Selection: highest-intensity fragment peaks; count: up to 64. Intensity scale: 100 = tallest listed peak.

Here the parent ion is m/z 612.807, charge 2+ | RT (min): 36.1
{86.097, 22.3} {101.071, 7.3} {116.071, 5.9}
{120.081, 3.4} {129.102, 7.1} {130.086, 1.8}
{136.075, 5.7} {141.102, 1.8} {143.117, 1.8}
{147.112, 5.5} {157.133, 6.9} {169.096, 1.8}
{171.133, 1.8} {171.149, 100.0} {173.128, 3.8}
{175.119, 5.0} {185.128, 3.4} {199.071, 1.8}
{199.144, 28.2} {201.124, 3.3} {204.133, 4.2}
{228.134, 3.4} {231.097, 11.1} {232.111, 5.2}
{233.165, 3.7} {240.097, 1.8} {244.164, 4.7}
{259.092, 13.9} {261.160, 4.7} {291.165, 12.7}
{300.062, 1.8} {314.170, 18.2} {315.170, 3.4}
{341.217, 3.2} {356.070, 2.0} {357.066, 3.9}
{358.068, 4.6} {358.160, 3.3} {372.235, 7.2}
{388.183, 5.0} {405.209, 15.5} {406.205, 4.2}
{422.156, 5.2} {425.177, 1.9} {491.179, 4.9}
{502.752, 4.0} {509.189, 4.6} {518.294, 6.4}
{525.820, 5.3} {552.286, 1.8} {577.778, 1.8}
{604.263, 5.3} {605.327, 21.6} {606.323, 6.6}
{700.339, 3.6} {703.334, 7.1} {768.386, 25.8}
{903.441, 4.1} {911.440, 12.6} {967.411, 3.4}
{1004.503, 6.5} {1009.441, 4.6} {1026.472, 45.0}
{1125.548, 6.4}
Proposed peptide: VVDE[+14.0157]YSLNSGK, 0.90
Modified residues: methylation on E4; Elemental formula: C53H85N13O20; Calculated mass: 1223.6034 Da; Bond coverage: 10 of 10; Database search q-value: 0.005; Protein's organism: Mus musculus; Precursor neutral mass: 1223.599 Da; Residues whose order the peaks leave open: none
Annotation:
- 147.112: y1
- 204.133: y2
- 291.165: y3
- 405.209: y4
- 518.294: y5
- 605.327: y6
- 768.386: y7
- 911.440: y8
- 1026.472: y9
- 1125.548: y10
- 199.144: b2
- 314.170: b3
- 129.102: y1-H2O
- 130.086: y1-NH3
- 388.183: y4-NH3
- 1009.441: y9-NH3
- 171.149: a2
- 173.128: int SL-CO
- 201.124: int SL
- 228.134: int LN
- 231.097: int DE[+14.0157]-CO
- 259.092: int DE[+14.0157]
- 358.160: int VDE[+14.0157]
- 422.156: int DE[+14.0157]Y
- 509.189: int DE[+14.0157]YS
- 86.097: imm L/I
- 136.075: imm Y

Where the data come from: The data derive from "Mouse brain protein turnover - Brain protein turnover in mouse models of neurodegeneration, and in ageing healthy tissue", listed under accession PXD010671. The sample analysed here came from Mus musculus. Conditions of this sample: medium: heavy lysine (13C6-lysine) diet. The proteins underwent trypsin digestion. MS instrument: Q Exactive | fragmentation: HCD.